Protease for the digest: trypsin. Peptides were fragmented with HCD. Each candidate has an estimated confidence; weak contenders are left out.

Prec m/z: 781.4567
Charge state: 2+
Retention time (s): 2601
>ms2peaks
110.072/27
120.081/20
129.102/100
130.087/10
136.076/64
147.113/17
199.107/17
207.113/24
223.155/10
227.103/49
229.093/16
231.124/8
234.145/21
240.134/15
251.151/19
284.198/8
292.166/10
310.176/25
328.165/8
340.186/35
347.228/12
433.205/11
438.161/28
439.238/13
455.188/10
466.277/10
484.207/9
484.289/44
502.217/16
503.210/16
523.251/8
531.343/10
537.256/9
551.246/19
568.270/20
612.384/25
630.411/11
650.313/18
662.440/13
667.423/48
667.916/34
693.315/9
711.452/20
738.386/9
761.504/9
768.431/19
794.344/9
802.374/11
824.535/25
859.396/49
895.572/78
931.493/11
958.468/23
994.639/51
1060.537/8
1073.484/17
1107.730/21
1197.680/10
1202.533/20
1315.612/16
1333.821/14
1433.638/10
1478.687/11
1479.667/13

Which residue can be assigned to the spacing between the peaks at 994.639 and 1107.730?
The gap amounts to 113.091; the matching residue is leucine or isoleucine (L/I) at residue mass 113.084.

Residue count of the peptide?
Its length is 15 residues.

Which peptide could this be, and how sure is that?
GGNPELVALVKHLSK
Estimated probability: 99%
Alternatives: none in contention

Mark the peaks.
147.113: y1+ | 234.145: y2+ | 347.228: y3+ | 484.289: y4+ | 612.384: y5+ | 711.452: y6+ | 824.535: y7+ | 895.572: y8+ | 994.639: y9+ | 1107.730: y10+ | 1333.821: y12+ | 229.093: b3+ | 455.188: b5+ | 568.270: b6+ | 738.386: b8+ | 129.102: y1-H2O+ | 130.087: y1-NH3+ | 466.277: y4-H2O+ | 438.161: b5-NH3+ | 551.246: b6-NH3+ | 650.313: b7-NH3+ | 1197.680: b12-H2O+ | 199.107: int(PE-CO) | 223.155: int(HL-CO) | 227.103: int(PE) | 251.151: int(HL) | 284.198: int(LVA) | 340.186: int(PEL) | 110.072: H immonium

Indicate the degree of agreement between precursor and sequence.
The calculated m/z equals 781.4567; accordingly, the error equals 0.0 ppm.